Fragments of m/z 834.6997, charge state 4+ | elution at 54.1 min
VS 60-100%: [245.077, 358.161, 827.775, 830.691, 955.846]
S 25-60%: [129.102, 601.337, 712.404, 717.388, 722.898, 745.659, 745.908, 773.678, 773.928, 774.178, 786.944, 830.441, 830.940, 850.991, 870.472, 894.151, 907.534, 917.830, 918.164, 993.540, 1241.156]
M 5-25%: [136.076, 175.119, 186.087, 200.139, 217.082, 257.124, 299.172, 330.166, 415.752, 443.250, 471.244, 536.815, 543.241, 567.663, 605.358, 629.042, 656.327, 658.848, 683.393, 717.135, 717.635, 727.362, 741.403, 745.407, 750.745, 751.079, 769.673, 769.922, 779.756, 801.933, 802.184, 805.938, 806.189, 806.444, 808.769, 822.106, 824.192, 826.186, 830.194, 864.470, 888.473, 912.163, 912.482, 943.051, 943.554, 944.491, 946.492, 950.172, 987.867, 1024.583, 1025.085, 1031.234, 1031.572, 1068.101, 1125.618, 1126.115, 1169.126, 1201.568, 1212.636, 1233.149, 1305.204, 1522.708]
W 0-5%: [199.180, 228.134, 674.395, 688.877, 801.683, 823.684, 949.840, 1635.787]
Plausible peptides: {"DELINAAKGSSN[+0.9840]SYAIKKKDELERVAKSNR": "strong, 85%"}
PTMs: deamidation on N12
Monoisotopic mass: 3334.7481 Da
Matched intensity: 87%
Source protein: Ribosomal protein S5 (LOC113492600, Q4VM05)
Residues: 190-219
Species: Trichoplusia ni
Assignments:
175.119 y1
674.395 y6
415.752 y7(2+)
536.815 y9(2+)
601.337 y10(2+)
658.848 y11(2+)
722.898 y12(2+)
786.944 y13(2+)
850.991 y14(2+)
567.663 y14(3+)
907.534 y15(2+)
605.358 y15(3+)
943.051 y16(2+)
629.042 y16(3+)
1024.583 y17(2+)
683.393 y17(3+)
1068.101 y18(2+)
712.404 y18(3+)
1125.618 y19(2+)
750.745 y19(3+)
1169.126 y20(2+)
779.756 y20(3+)
1212.636 y21(2+)
808.769 y21(3+)
1241.156 y22(2+)
827.775 y22(3+)
1305.204 y23(2+)
870.472 y23(3+)
894.151 y24(3+)
917.830 y25(3+)
955.846 y26(3+)
993.540 y27(3+)
745.407 y27(4+)
1031.234 y28(3+)
773.678 y28(4+)
805.938 y29(4+)
245.077 b2
358.161 b3
471.244 b4
656.327 b6
727.362 b7
912.482 b9
1201.568 b12
1522.708 b15
1635.787 b16
946.492 b18(2+)
217.082 a2
330.166 a3
443.250 a4
830.194 precursor-H2O(4+)
830.441 precursor-NH3(4+)
186.087 int(NA)
200.139 int(AK)
228.134 int(IN)
257.124 int(NAA)
299.172 int(INA)
136.076 Y immonium
745.659 y27(4+)+i
745.908 y27(4+)+2i
751.079 y19(3+)+i
773.928 y28(4+)+i
774.178 y28(4+)+2i
806.189 y29(4+)+i
806.444 y29(4+)+2i
830.691 precursor-NH3(4+)+i
830.940 precursor-NH3(4+)+2i
918.164 y25(3+)+i
943.554 y16(2+)+i
1025.085 y17(2+)+i
1031.572 y28(3+)+i
1126.115 y19(2+)+i

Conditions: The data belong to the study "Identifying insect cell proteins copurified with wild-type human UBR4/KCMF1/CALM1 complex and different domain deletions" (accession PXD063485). Sample from Trichoplusia ni. Recorded for this sample: strain: High Five cells; material: purified recombinant human UBR4/KCMF1/CALM1 complex with copurified insect proteins; extract: HisTrap affinity and size-exclusion purification. The protein sample was treated with Asp-N for digestion. Spectra were recorded on Orbitrap Exploris 480 using HCD fragmentation.